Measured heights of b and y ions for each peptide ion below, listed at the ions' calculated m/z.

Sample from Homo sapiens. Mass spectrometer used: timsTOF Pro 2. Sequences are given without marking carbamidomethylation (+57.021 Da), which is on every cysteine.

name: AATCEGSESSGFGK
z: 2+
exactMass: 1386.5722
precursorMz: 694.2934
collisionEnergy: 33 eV
m_z: [351.203, 404.160, 408.224, 495.256, 533.202, 582.288, 711.331, 798.363, 806.299, 855.384, 893.331, 984.427, 1144.458]
y: [675, 513, 775, 413, 837, 1000, 262, 300, 300, 938, 350, 137, 262]
label: ["y3", "b4", "y4", "y5", "b5", "y6", "y7", "y8", "b8", "y9", "b9", "y10", "y11"]

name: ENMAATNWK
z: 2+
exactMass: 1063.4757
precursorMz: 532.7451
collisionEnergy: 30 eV
m_z: [244.093, 333.192, 375.133, 447.235, 517.208, 548.283, 619.320, 690.357, 732.298, 821.397]
y: [179, 305, 500, 232, 63, 726, 784, 1000, 258, 216]
label: ["b2", "y2", "b3", "y3", "b5", "y4", "y5", "y6", "b7", "y7"]

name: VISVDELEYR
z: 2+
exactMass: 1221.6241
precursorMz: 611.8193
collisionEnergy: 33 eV
m_z: [213.160, 300.192, 338.182, 399.260, 467.225, 580.309, 709.352, 824.378, 923.447, 1010.479, 1123.563]
y: [348, 685, 783, 489, 293, 587, 457, 1000, 598, 750, 141]
label: ["b2", "b3", "y2", "b4", "y3", "y4", "y5", "y6", "y7", "y8", "y9"]

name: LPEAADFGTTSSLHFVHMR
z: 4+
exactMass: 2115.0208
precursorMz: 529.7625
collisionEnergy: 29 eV
m_z: [306.159, 340.187, 411.224, 413.711, 443.218, 470.253, 482.261, 513.769, 542.287, 557.285, 597.288, 607.809, 658.332, 686.843, 689.355, 744.356, 760.377, 801.378, 826.414, 902.425, 939.498, 1026.530]
y: [220, 258, 63, 912, 321, 371, 352, 358, 604, 409, 843, 736, 509, 333, 1000, 69, 271, 258, 214, 126, 76, 157]
label: ["y2", "b3", "b4", "y6²⁺", "y3", "y7²⁺", "b5", "y8²⁺", "y4", "y9²⁺", "b6", "y10²⁺", "y11²⁺", "y12²⁺", "y5", "b7", "y13²⁺", "b8", "y6", "b9", "y7", "y8"]

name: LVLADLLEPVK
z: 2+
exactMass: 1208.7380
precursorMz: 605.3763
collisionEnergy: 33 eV
m_z: [213.160, 326.244, 343.234, 397.281, 472.277, 512.308, 585.361, 625.392, 698.445, 738.476, 813.472, 884.509, 997.593]
y: [615, 132, 857, 396, 571, 264, 1000, 121, 472, 527, 110, 648, 813]
label: ["b2", "b3", "y3", "b4", "y4", "b5", "y5", "b6", "y6", "b7", "y7", "y8", "y9"]

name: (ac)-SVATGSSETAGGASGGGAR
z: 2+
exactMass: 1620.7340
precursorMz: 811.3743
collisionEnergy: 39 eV
m_z: [229.118, 300.155, 360.199, 401.203, 417.220, 458.225, 504.252, 545.257, 575.290, 632.311, 689.333, 760.370, 761.331, 861.417, 990.460, 1077.492, 1118.496, 1221.545, 1322.593]
y: [276, 838, 409, 1000, 95, 324, 333, 724, 352, 124, 714, 552, 95, 400, 343, 105, 105, 95, 95]
label: ["b2", "b3", "y4", "b4", "y5", "b5", "y6", "b6", "y7", "y8", "y9", "y10", "b8", "y11", "y12", "y13", "b13", "y15", "y16"]

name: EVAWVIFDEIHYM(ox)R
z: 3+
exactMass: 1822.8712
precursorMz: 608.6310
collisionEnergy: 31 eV
m_z: [229.118, 485.218, 490.219, 563.753, 620.295, 622.277, 762.869]
y: [818, 636, 691, 400, 1000, 509, 909]
label: ["b2", "y3", "y7²⁺", "y8²⁺", "y9²⁺", "y4", "y11²⁺"]

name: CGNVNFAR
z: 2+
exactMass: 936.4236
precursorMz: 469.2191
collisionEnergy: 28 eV
m_z: [332.102, 393.224, 507.267, 606.336, 720.379, 777.400]
y: [857, 976, 1000, 976, 833, 595]
label: ["b3", "y3", "y4", "y5", "y6", "y7"]

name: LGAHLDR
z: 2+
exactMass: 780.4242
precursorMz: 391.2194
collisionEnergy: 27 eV
m_z: [290.146, 379.209, 403.230, 540.289, 611.326, 668.347]
y: [662, 634, 366, 591, 901, 1000]
label: ["y2", "b4", "y3", "y4", "y5", "y6"]

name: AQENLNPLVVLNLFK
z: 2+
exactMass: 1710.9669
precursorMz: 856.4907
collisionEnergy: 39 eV
m_z: [294.181, 329.146, 407.265, 443.188, 521.308, 556.273, 634.392, 670.315, 733.461, 767.368, 832.529, 880.452, 945.613, 1042.666, 1078.589, 1156.709]
y: [606, 439, 424, 712, 924, 985, 1000, 606, 424, 500, 333, 667, 303, 788, 727, 364]
label: ["y2", "b3", "y3", "b4", "y4", "b5", "y5", "b6", "y6", "b7", "y7", "b8", "y8", "y9", "b10", "y10"]

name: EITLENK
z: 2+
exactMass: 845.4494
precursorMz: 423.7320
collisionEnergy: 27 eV
m_z: [243.134, 261.156, 344.182, 390.198, 503.282, 586.308, 604.330, 717.414]
y: [179, 517, 197, 782, 585, 98, 1000, 256]
label: ["b2", "y2", "b3", "y3", "y4", "b5", "y5", "y6"]

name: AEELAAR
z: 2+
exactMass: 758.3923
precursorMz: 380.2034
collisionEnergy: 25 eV
m_z: [201.087, 246.156, 317.193, 330.130, 430.277, 443.214, 559.320, 688.362]
y: [33, 156, 330, 33, 542, 45, 1000, 124]
label: ["b2", "y2", "y3", "b3", "y4", "b4", "y5", "y6"]